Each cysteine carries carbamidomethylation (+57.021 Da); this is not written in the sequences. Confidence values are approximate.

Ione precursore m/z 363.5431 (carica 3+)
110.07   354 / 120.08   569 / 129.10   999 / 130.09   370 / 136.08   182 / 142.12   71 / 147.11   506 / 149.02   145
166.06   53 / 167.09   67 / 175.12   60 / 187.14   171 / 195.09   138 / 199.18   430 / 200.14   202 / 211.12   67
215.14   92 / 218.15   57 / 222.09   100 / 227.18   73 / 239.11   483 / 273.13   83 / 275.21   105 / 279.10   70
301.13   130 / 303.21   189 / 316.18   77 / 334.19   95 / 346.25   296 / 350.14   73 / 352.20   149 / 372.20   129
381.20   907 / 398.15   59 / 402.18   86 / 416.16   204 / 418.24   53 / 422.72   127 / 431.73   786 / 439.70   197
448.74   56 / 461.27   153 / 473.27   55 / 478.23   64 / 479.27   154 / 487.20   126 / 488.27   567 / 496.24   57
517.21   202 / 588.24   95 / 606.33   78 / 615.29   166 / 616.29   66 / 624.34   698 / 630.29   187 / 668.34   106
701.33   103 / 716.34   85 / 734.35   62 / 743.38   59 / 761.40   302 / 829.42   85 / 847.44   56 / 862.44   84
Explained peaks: 129.10 = y1-H2O; 381.20 = y6 2+; 431.73 = y7 2+; 624.34 = y5; 488.27 = y8 2+; 147.11 = y1; 239.11 = internal-TH; 199.18 = a2; 130.09 = y1-NH3; 110.07 = imm. H; 761.40 = y6; 346.25 = y3; 416.16 = internal-HYD; 200.14 = internal-AK; 517.21 = internal-THYD; 136.08 = imm. Y; 187.14 = internal-LT-CO; 479.27 = y8-H2O 2+; 461.27 = y4; 352.20 = internal-LTH; 301.13 = internal-HY; 422.72 = y7-H2O 2+; 487.20 = internal-HYDA; 275.21 = y2; 334.19 = internal-LTH-H2O; 215.14 = internal-LT; 402.18 = internal-THY; 862.44 = y7; 273.13 = internal-HY-CO; 606.33 = y5-H2O; 350.14 = internal-YDA; 227.18 = b2; 279.10 = internal-YD; 211.12 = internal-TH-CO; 478.23 = internal-YDAK; 743.38 = b6
Top hit: ILTHYDAKK
Match confidence: 0.99
Elemental formula: C50H81N13O14; Monoisotopic mass: 1087.6026 Da; Mass error: +4.5 ppm; Taxon: Homo sapiens; Measured neutral mass: 1087.607 Da; Stretches of unproven order: none

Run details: Sample origin: Homo sapiens. The fragments were produced by HCD.